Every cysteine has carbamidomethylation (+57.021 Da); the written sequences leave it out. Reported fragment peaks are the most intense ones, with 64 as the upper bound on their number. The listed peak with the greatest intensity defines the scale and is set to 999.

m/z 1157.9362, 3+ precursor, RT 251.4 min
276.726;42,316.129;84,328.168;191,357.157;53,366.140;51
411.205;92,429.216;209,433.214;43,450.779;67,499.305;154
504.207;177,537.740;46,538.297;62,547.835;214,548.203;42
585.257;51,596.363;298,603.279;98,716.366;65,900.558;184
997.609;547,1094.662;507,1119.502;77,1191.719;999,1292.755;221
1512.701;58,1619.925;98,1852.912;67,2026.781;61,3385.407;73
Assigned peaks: y8 at 900.56, y8^2 at 450.78, y9 +P at 997.61, y9^2 at 499.31, y10 +P at 1094.66, y10^2 at 547.84, y11 +P at 1191.72, y11^2 at 596.36, y12 +T at 1292.76, y15 +PMV at 1619.93, b4 at 504.21, b5 +V at 603.28, b6 +I at 716.37, b3-18 at 357.16, b5-18 at 585.26, internal WE at 316.13, internal PMV at 328.17, internal PMVT at 429.22
Candidates, best first: {"STWEVISNSEDFKNTIPMVTPPPPPVFSLLK with an M+1 precursor": "80%", "STWEVISNSEDFKN(+0.98)TIPMVTPPPPPVFSLLK": "5%"}
Protein: Calcium-activated chloride channel regulator 4 (CLCA4, Q14CN2)
Species: Homo sapiens
Neutral mass: 3470.787 Da (M+1 peak)

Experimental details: Taxonomy: Homo sapiens. Recorded for this sample: material: colon mucosa biopsy; clinical group: rheumatoid arthritis, gastrointestinal healthy; method: label-free LC-MS/MS, Q Exactive Plus, positive DDA. Proteolytic enzyme: trypsin. Tandem mass spectra were obtained by HCD.